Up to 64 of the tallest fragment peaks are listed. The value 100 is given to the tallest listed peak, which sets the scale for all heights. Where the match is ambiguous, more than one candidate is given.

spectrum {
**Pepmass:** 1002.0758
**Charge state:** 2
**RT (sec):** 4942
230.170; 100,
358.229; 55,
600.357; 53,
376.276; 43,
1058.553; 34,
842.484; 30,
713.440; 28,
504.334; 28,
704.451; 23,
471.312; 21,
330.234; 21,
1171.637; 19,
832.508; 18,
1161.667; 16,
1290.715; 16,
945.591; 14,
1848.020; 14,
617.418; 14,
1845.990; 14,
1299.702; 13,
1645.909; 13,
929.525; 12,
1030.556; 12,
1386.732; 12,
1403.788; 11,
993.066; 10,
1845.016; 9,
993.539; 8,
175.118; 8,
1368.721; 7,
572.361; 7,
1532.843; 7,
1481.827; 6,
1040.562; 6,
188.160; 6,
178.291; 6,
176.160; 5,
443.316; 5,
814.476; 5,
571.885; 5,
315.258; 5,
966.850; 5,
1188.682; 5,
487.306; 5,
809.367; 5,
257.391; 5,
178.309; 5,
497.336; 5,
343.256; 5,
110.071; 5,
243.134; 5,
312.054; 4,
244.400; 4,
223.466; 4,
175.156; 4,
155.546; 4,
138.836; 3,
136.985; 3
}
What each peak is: y1 +K[TMT6plex] 376.276; y2 +Q 504.334; y3 +L 617.418; y4 +S 704.451; y5 +Q 832.508; y6 +L 945.591; y8 +SE 1161.667; y9 +E 1290.715; y10 +L 1403.788; y11 +E 1532.843; y12 +L 1645.909; b1 +[TMT6plex]-Q 358.229; b2 +L 471.312; b3 +E 600.357; b4 +L 713.440; b5 +E 842.484; b6 +S 929.525; b7 +E 1058.553; b8 +L 1171.637; b9 +Q 1299.702; b10 +S 1386.732; y2-NH3 487.306; b10-H2O 1368.721; a1 330.234; a2 443.316; a3 572.361; a7 1030.556; p-H2O^2+ 993.066; internal LE 243.134; cleaved tag 230.170
What it could be:
- [TMT6plex]-QLELESELQSLQK[TMT6plex] (0.99)
Modifications: a TMT 6/10/11-plex tag on the N-terminus and a TMT 6/10/11-plex tag on K13
Calculated mass: 2002.1352 Da
Precursor mass error: +0.9 ppm
Share of listed intensity explained: 80%
Bond coverage: 12 of 12
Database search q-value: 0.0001
Order not shown by the fragments: none

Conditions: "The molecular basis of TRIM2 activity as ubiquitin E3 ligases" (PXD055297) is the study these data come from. Species in the dataset: Homo sapiens and Mus musculus. The peptides result from digestion with trypsin. Precursor fragmentation: HCD.